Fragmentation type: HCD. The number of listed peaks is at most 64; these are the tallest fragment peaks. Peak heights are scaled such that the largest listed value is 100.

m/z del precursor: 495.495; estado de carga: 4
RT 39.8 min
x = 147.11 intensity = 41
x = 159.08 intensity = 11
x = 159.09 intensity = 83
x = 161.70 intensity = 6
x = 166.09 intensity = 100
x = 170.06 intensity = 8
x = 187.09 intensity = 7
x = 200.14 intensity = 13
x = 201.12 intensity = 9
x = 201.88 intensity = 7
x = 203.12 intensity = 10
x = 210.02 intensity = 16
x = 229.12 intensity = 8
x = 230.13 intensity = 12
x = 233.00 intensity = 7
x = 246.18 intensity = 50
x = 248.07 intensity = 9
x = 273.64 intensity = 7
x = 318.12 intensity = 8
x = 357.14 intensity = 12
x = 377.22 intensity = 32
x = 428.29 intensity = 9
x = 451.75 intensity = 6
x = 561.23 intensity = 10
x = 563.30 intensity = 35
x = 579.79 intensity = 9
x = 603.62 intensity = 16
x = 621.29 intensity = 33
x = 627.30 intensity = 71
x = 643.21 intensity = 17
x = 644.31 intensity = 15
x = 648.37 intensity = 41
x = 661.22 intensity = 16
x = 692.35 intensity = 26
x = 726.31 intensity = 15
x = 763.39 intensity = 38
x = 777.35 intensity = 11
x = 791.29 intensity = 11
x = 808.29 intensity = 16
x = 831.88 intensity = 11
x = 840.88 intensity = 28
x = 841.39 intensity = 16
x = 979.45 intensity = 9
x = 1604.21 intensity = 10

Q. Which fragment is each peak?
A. y1 (147.11); y2 (246.18); y3 (377.22); y4 (563.30); y5 (692.35); y8 (979.45); y13^2 (840.88); y14^3 (603.62); y15^3 (627.30); b10^2 (579.79); b11^2 (644.31); y4-NH3^2 (273.64); y13-H2O^2 (831.88); internal AK (200.14); internal WM (318.12); immonium W (159.09)

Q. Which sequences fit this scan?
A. VAKEEWEKSAEEWMVK
Confidence: 0.99
Runners-up: none